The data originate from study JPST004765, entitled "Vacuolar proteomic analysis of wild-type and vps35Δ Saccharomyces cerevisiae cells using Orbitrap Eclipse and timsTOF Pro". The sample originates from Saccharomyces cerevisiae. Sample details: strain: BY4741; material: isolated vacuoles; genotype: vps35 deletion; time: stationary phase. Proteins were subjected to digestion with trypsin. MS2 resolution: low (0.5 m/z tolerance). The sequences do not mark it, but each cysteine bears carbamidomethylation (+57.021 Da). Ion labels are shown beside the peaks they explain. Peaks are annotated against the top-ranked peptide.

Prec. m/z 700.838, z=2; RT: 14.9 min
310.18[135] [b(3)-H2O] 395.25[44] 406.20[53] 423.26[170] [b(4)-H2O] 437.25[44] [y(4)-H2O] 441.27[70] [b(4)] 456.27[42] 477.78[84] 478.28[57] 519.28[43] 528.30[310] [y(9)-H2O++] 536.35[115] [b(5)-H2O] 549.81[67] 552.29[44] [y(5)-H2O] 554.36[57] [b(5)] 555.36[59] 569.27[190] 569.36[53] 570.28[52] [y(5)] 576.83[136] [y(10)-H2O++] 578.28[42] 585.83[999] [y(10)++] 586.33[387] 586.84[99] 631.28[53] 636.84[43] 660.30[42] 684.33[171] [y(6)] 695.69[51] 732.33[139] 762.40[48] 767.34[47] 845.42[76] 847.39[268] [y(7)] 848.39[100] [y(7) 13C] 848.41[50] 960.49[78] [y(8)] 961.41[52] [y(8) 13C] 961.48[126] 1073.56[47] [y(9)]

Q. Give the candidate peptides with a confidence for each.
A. ETPLLYNDTHTP
Reliability: 99%

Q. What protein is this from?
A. Ino eighty subunit 5 (IES5, P40060), residues 114 to 125.

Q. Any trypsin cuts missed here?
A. None.

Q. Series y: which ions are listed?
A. y5, y6, y7, y8, y9 and y10.